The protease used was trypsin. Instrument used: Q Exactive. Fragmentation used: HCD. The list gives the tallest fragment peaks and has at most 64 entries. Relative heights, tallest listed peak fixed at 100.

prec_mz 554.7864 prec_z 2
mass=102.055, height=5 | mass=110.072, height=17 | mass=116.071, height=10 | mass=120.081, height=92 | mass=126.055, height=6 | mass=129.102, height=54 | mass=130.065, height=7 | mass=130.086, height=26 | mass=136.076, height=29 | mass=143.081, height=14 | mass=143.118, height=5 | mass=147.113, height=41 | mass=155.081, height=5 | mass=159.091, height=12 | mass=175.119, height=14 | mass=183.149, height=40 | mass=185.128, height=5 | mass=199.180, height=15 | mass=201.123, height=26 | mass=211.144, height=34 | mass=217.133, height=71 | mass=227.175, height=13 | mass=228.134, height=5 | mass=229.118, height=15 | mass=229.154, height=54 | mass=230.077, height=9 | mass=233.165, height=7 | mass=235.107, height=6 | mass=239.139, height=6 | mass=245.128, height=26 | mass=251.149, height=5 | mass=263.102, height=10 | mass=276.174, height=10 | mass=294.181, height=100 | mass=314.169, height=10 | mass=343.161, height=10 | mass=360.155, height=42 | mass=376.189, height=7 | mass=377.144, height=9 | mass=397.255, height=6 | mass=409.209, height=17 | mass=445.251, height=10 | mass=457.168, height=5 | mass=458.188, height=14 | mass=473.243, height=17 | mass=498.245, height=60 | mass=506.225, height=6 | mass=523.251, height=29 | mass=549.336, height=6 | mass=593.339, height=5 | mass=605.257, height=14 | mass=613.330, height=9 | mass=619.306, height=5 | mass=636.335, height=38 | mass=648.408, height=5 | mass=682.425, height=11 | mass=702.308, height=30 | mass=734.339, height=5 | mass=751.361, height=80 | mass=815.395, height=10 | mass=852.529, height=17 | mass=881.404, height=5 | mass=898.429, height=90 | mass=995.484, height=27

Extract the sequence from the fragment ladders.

Precursor at m/z 554.7864 and 2+, hence neutral mass 1107.558 Da.

We read the y series from the C-terminus, starting from water plus a proton (19.018):
y1 147.113: +128.095 = K
y2 294.181: +147.068 = F
y3 409.209: +115.028 = D
y4 523.251: +114.042 = N
y5 636.335: +113.084 = L/I
y6 751.361: +115.026 = D
y7 898.429: +147.068 = F
y8 995.484: +97.055 = P
Gap between the last y ion and the whole peptide (MH+): 113.08 = L/I

Reading from the N-terminal end, the b series starts at a proton (1.007):
b2 211.144: +210.137 = possibly L/I + P (order not shown)
b4 473.243: +262.099 = possibly D + F, or M + M (order not shown)
b(n) 815.395: +342.152 = residues left unassigned
From the final b ion to the full peptide (MH+, water subtracted): 275.16 = possibly F + K (order not shown)

Calculated mass 1107.560 Da; matched peptide LPFDINDFK. The mass differences alone cannot distinguish L from I.

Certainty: high
Peaks accounted for: 120.081 (immonium F), 129.102 (y1-H2O), 130.086 (y1-NH3), 147.113 (y1), 183.149 (a2), 201.123 (internal DI-CO), 211.144 (b2), 217.133 (internal PF-CO), 228.134 (internal IN), 229.118 (internal DI), 230.077 (internal ND), 235.107 (internal FD-CO), 245.128 (internal PF), 263.102 (internal FD), 294.181 (y2), 343.161 (internal DIN), 360.155 (internal PFD), 376.189 (internal FDI), 377.144 (internal NDF), 409.209 (y3), 458.188 (internal DIND), 473.243 (b4), 498.245 (y8++), 506.225 (y4-NH3), 523.251 (y4), 619.306 (y5-NH3), 636.335 (y5), 702.308 (internal PFDIND), 734.339 (y6-NH3), 751.361 (y6), 815.395 (b7), 881.404 (y7-NH3), 898.429 (y7), 995.484 (y8)